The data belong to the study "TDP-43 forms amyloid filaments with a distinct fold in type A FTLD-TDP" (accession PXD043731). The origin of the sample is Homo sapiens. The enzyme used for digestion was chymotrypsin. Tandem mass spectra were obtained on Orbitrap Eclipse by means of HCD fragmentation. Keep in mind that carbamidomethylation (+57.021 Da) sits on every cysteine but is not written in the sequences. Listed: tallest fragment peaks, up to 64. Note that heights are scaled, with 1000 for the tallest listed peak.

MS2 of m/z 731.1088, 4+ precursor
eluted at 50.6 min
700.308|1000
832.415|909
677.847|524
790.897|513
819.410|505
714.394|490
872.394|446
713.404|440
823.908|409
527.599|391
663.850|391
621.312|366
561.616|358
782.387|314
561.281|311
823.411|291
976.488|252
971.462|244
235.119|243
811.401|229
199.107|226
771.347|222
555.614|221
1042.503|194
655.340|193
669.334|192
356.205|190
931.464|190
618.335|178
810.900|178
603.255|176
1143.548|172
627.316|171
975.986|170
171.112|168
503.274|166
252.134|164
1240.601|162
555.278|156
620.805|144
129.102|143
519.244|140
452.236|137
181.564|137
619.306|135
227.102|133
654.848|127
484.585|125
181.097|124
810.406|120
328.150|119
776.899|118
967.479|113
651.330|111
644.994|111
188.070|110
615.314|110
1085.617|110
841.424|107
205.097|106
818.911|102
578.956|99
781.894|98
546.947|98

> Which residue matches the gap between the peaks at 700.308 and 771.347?
The observed gap, 71.039, agrees with the residue mass of alanine (A), 71.037.

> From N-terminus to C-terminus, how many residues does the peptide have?
Residue count: 27.

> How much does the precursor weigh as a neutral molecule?
First m/z − 1.00728, then × 4: 2920.406 Da.

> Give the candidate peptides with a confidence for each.
* RERDSERAPASVPETPTAVTAPHSSSW: 99%

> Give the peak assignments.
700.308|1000 y6+
832.415|909 b15-H2O++
677.847|524 b12++
790.897|513 b14++
819.410|505 b23+++
714.394|490 ?
872.394|446 y8+
713.404|440 ?
823.908|409 ?
527.599|391 b14+++
663.850|391 ?
621.312|366 ?
561.616|358 b15+++ M+1
782.387|314 b14-NH3++
561.281|311 b15+++
823.411|291 ?
976.488|252 b18++ M+1
971.462|244 y9+
235.119|243 PH internal
811.401|229 ?
199.107|226 TP internal
771.347|222 y7+
555.614|221 ?
1042.503|194 y10+
655.340|193 ?
669.334|192 b12-NH3++
356.205|190 ?
931.464|190 b17-H2O++
618.335|178 ?
810.900|178 ?
603.255|176 y5+
1143.548|172 y11+
627.316|171 b17+++
975.986|170 b18++
171.112|168 AV internal
503.274|166 ?
252.134|164 ?
1240.601|162 y12+
555.278|156 ?
620.805|144 y12++
129.102|143 ?
519.244|140 ?
452.236|137 b12+++
181.564|137 ?
619.306|135 b11-H2O++
227.102|133 PE internal
654.848|127 ?
484.585|125 b13+++
181.097|124 TP-H2O internal
810.406|120 ?
328.150|119 PET internal
776.899|118 ?
967.479|113 b18-NH3++
651.330|111 ?
644.994|111 ?
188.070|110 ?
615.314|110 ?
1085.617|110 ?
841.424|107 b15++
205.097|106 y1+
818.911|102 ?
578.956|99 ?
781.894|98 b14-H2O++
546.947|98 ?

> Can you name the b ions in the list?
b12, b13, b14, b15, b17, b18 and b23.

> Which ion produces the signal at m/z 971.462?
The signal at m/z 971.462 corresponds to y9+, namely the last 9 residues (VTAPHSSSW), charge 1+.

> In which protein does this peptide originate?
Phosphatidylserine lipase ABHD16A (ABHD16A, O95870), residues 18 to 44.